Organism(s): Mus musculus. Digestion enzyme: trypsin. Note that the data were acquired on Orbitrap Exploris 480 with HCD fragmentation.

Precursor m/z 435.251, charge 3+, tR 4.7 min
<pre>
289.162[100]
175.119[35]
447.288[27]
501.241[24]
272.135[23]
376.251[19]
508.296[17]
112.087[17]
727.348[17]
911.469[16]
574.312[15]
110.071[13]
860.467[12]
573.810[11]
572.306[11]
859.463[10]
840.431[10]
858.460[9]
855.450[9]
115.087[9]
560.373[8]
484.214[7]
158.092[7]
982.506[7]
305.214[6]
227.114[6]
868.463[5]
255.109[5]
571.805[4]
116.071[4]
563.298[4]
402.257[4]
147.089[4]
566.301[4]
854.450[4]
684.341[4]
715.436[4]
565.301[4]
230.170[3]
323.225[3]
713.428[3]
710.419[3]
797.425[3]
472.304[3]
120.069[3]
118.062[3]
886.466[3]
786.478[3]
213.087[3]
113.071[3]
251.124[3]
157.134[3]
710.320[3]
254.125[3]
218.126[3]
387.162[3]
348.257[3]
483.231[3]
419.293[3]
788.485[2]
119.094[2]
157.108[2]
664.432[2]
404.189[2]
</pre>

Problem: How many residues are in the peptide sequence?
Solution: Residues: 9.

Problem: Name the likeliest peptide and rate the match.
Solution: [+304.2071]-AALSRPDNR
Probability correct: 0.99

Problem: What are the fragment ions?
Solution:
289.162	y2
175.119	y1
447.288	b2
501.241	y4
272.135	y2-NH3
376.251	b1
508.296	b7²⁺
112.087	imm(R-NH3)
727.348	y6-NH3
911.469	y8-NH3
840.431	y7-NH3
560.373	b3
484.214	y4-NH3
158.092	y1-NH3
305.214	intact tag
402.257	b5²⁺
786.478	b5-NH3
213.087	internal-PD
251.124	y4²⁺
387.162	y3-NH3
348.257	a1
483.231	y4-H2O
419.293	a2
157.108	y1-H2O
404.189	y3